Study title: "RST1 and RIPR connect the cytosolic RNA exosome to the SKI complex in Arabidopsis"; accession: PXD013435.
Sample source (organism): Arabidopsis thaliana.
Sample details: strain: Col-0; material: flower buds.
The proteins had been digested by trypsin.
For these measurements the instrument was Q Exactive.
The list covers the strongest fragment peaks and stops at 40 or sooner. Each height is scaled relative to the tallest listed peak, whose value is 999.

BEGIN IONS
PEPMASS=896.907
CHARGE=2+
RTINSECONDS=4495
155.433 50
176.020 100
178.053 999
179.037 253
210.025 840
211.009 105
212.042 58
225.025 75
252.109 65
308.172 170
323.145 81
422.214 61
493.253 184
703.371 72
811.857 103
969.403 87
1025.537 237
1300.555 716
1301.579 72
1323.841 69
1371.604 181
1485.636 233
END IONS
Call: VAHNAPAYAMNDEFSR, probability 0.90
Modified residues: none
Chemical formula: C77H113N23O25S
Calculated mass: 1791.7999 Da
Neutral mass: 1791.799 Da
Residues the ladder does not order: V1-A2, P6-Y8, A9-R16
Peak annotations:
mz,ion
1300.555,y11
1485.636,y13
493.253,b5
1371.604,y12
308.172,b3
811.857,y14²⁺
969.403,y8
323.145,int AHN
422.214,b4